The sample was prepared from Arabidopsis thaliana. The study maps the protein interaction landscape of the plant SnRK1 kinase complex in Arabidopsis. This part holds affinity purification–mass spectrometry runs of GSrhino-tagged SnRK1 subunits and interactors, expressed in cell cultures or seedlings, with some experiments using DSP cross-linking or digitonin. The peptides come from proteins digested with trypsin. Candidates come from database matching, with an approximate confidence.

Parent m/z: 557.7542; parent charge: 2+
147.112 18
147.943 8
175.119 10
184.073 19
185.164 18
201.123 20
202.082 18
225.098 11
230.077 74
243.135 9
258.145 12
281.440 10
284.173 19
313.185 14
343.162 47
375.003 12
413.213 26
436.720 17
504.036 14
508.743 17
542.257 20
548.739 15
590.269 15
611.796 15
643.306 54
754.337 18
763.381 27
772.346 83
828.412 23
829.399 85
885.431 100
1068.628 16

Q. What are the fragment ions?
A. {"147.112": "y(1) +K", "413.213": "y(3) +HE", "542.257": "y(4) +E", "643.306": "y(5) +T", "772.346": "y(6) +E", "885.431": "y(7) +L", "230.077": "b(2) +ND", "343.162": "b(3) +L", "258.145": "y(2)-H2O", "754.337": "y(6)-H2O", "202.082": "a(2)", "243.135": "int(LE)"}

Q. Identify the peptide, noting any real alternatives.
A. NDLETEHEK (confidence 0.99)

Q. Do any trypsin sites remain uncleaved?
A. Count: 0.